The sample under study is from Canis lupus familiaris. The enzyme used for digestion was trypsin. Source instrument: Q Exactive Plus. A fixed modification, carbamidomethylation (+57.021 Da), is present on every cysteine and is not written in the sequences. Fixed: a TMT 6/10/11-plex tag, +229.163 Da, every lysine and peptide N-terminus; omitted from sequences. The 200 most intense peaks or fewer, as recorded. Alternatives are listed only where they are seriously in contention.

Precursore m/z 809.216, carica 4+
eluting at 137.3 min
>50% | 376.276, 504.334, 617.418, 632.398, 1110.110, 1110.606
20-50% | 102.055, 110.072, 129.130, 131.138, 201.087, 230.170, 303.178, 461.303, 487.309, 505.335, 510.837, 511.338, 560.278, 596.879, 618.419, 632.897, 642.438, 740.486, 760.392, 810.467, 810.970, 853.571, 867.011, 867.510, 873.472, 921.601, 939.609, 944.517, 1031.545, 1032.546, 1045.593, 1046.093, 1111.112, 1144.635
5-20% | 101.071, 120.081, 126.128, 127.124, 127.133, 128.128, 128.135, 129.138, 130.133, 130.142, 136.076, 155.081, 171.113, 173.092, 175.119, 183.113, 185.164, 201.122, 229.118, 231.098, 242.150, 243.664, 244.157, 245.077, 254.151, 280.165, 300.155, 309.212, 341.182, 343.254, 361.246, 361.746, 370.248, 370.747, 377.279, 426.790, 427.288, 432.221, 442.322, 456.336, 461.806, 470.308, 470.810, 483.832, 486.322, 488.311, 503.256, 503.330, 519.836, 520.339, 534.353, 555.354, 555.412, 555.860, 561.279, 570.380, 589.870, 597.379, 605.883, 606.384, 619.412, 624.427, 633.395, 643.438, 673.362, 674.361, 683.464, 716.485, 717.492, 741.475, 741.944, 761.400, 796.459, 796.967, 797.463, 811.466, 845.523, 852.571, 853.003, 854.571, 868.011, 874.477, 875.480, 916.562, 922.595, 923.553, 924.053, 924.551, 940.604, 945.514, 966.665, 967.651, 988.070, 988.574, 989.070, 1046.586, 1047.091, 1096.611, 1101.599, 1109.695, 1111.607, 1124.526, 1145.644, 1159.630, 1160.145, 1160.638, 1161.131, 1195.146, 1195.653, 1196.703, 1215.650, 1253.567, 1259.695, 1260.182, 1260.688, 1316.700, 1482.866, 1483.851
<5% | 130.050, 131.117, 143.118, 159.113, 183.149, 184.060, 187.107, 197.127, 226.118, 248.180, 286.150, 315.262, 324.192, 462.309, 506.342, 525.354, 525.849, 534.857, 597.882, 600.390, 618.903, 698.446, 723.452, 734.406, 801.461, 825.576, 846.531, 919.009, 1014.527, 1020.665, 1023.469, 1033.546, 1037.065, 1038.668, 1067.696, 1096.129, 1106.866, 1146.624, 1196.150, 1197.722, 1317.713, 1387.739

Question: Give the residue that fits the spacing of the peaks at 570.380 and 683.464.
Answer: Taking the difference yields 113.084, in agreement with leucine or isoleucine (L/I), residue mass 113.084.

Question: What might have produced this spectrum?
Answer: LLNLGLITESQAHILEDEVAEVLQK
Match probability: 0.99

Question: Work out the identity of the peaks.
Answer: 101.071 is Imm-Q | 102.055 is Imm-E | 110.072 is Imm-H | 126.128 is reporter | 127.124 is reporter | 127.133 is reporter | 128.128 is reporter | 128.135 is reporter | 129.130 is reporter | 129.138 is reporter | 130.133 is reporter | 130.142 is reporter | 131.138 is reporter | 143.118 is int. LG-CO | 171.113 is int. LG | 173.092 is int. AE-CO | 201.087 is int. AE | 201.122 is int. EV-CO | 229.118 is int. EV | 230.170 is tag ion | 231.098 is int. TE | 242.150 is int. LQ | 244.157 is y2-NH3²⁺ | 245.077 is int. ED | 300.155 is int. EVA | 309.212 is y3²⁺ | 315.262 is a1 | 343.254 is b1 | 376.276 is y1 | 377.279 is y1 iso1 | 456.336 is b2 | 486.322 is y2-H2O | 487.309 is y2-NH3 | 488.311 is y2-NH3 iso1 | 504.334 is y2 | 505.335 is y2 iso1 | 506.342 is y2 iso2 | 570.380 is b3 | 600.390 is y3-NH3 | 617.418 is y3 | 618.419 is y3 iso1 | 683.464 is b4 | 716.485 is y4 | 717.492 is y4 iso1 | 723.452 is b5-NH3 | 740.486 is b5 | 801.461 is b13-H2O²⁺ | 825.576 is a6 | 845.523 is y5 | 846.531 is y5 iso1 | 853.571 is b6 | 854.571 is b6 iso1 | 867.011 is b14²⁺ | 867.510 is b14²⁺ iso1 | 868.011 is b14²⁺ iso2 | 916.562 is y6 | 923.553 is b15²⁺ | 924.053 is b15²⁺ iso1 | 924.551 is b15²⁺ iso2 | 988.070 is b16²⁺ | 988.574 is b16²⁺ iso1 | 989.070 is b16²⁺ iso2 | 1037.065 is b17-NH3²⁺ | 1045.593 is b17²⁺ | 1046.093 is b17²⁺ iso1 | 1046.586 is b17²⁺ iso2 | 1047.091 is b17²⁺ iso3 | 1067.696 is b8 | 1101.599 is b18-NH3²⁺ | 1110.110 is b18²⁺ | 1110.606 is b18²⁺ iso1 | 1111.112 is b18²⁺ iso2 | 1111.607 is b18²⁺ iso3 | 1259.695 is y9 | 1260.688 is y9 iso1 | 1482.866 is b12

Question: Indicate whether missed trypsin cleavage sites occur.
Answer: None present.